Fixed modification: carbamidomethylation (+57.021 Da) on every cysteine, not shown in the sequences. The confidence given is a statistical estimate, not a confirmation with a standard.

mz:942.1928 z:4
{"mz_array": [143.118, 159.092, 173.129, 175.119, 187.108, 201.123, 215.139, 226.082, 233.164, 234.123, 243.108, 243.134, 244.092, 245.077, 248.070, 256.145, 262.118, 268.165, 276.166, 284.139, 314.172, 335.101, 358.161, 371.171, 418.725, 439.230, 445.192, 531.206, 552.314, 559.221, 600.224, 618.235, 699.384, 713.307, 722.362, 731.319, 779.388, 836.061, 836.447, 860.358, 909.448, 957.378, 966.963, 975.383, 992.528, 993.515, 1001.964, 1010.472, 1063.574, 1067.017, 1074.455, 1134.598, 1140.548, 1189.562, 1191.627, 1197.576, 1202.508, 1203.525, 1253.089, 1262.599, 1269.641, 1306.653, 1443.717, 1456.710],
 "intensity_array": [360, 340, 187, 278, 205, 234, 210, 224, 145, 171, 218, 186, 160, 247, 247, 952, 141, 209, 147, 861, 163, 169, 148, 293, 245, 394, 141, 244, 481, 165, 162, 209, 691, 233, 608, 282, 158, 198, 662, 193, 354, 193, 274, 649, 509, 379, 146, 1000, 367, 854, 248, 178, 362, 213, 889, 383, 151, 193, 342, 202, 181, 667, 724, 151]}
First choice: GLPWSCSIEDVQNFLSDCTIHDGAAGVHFIYTR (99%)
Error: +1.8 ppm | Explained intensity: 79% | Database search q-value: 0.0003 | Taxon: Equus caballus | Measured neutral mass: 3764.742 Da | Residues whose order the peaks leave open: G1-P3, W4-Q12, C18-I20, G26-V27
Explained peaks:
ion	m/z
y18++	1010.472
int. PW-CO	256.145
y11	1191.627
int. PW	284.139
y19++	1067.017
y13	1443.717
y5	699.384
y12	1306.653
y6	836.447
y13++	722.362
y8	992.528
y4	552.314
y3	439.230
y21++	1197.576
y9	1063.574
y20++	1140.548
a2	143.118
y16++	909.448
y22-NH3++	1253.089
imm W	159.092
int. PWS	371.171
int. PWSCSI	731.319
y1	175.119
y17++	966.963
int. ED	245.077
int. SC	248.070
y6++	418.725
int. PWSC	531.206
int. SI	201.123
int. QN	243.108
int. TI	215.139
int. PWSCS	618.235
b3	268.165
int. SI-CO	173.129
int. IE	243.134
y10	1134.598
int. NF-CO	234.123
int. SCS	335.101
int. DGA	244.092
int. IED	358.161
y2	276.166
y18-NH3++	1001.964
int. SIED	445.192
int. NF	262.118

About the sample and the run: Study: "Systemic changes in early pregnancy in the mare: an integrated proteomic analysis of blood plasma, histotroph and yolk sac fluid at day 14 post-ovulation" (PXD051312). The biological material was derived from Equus caballus. The study examines systemic proteome changes in early equine pregnancy by comparing blood plasma from pregnant and non-pregnant Thoroughbred mares at day 14 after ovulation. Plasma results were aligned with proteomes of uterine fluid (histotroph) and conceptus yolk sac fluid from 14-day pregnant mares. enzyme=trypsin. For these spectra the fragmentation method was HCD.